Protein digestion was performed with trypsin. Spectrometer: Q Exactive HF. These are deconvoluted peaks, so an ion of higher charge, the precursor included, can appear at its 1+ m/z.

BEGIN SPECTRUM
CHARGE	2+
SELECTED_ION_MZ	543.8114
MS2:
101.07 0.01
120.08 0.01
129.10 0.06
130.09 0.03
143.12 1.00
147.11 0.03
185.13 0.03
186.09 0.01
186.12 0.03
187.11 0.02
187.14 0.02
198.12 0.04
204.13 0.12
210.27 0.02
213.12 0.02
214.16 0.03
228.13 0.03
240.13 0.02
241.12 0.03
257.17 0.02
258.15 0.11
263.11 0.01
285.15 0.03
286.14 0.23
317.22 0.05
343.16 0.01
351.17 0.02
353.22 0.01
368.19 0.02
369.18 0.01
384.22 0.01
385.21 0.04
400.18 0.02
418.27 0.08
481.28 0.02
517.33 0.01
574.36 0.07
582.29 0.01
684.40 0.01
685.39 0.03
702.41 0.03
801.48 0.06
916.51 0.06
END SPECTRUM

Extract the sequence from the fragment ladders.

The precursor sits at m/z 543.8114 with charge 2+, so the neutral mass is 1085.608 Da.

We read the y series from the C-terminus, starting from water plus a proton (19.018):
y1 147.11: +128.09 = K
y2 204.13: +57.02 = G
y3 317.22: +113.09 = L/I
y4 418.27: +101.05 = T
y5 517.33: +99.06 = V
y6 574.36: +57.03 = G
y7 702.41: +128.05 = Q
y8 801.48: +99.07 = V
y9 916.51: +115.03 = D
Difference between MH+ and the last y ion: 170.11 = L/I with the terminal +57.02

The b series goes from the N-terminus, and its starting value is a proton (1.007):
b2 286.14: +285.13 = a gap that may be E + R, or V + W (this step gives no order)
b3 385.21: +99.07 = V

The assignment is (+57.02)-IDVQGVTIGK, and calculation gives its mass as 1085.608 Da. Note that the steps do not separate L from I.

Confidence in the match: fairly confident
Ions assigned:
a1 143.12
b2 286.14
y2 204.13
a2 258.15
y4 418.27
y6 574.36
y8 801.48
y9 916.51
y1-H2O 129.10
y3 317.22
b3 385.21
y7 702.41
y7-NH3 685.39
y1 147.11
y2-H2O 186.12
int VQG 285.15
y1-NH3 130.09
int VQ 228.13
y2-NH3 187.11
int DVQG 400.18
imm Q 101.07
y7-H2O 684.40
int QG 186.09
y5 517.33
int DVQ 343.16
int VQGV 384.22